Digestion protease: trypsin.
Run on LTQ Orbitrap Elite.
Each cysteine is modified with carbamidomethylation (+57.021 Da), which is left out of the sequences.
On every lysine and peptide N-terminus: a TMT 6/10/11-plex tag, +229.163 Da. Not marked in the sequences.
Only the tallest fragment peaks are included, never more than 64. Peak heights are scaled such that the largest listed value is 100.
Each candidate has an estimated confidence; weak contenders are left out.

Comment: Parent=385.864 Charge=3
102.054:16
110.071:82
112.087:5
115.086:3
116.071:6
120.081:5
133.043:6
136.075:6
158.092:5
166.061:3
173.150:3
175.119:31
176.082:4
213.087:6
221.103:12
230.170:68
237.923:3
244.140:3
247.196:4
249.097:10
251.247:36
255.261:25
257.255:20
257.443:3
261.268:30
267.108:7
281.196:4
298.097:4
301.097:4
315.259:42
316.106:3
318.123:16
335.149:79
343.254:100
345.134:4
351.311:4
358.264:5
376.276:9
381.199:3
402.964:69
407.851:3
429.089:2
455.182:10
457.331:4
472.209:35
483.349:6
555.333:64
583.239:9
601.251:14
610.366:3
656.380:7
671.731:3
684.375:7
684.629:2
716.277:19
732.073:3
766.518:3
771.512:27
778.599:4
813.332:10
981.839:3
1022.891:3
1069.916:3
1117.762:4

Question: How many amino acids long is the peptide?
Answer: Residue count: 7.

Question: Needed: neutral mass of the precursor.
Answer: Taking the proton mass 1.00728 off the m/z and then multiplying by 3 gives 1154.570 Da.

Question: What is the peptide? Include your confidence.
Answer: LPDEHCR (very strong)

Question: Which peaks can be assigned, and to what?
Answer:
343.254: b1
110.071: immonium H
335.149: y2
230.170: whole tag
555.333: b3
315.259: a1
472.209: y3
175.119: y1
716.277: y5
102.054: immonium E
318.123: y2-NH3
601.251: y4
813.332: y6
455.182: y3-NH3
249.097: EH-H2O internal
583.239: y4-H2O
656.380: a4
267.108: EH internal
684.375: b4
213.087: PD internal
133.043: immonium C(cam)
112.087: immonium R-NH3
158.092: y1-NH3
298.097: HC internal

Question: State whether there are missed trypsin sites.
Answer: It has none.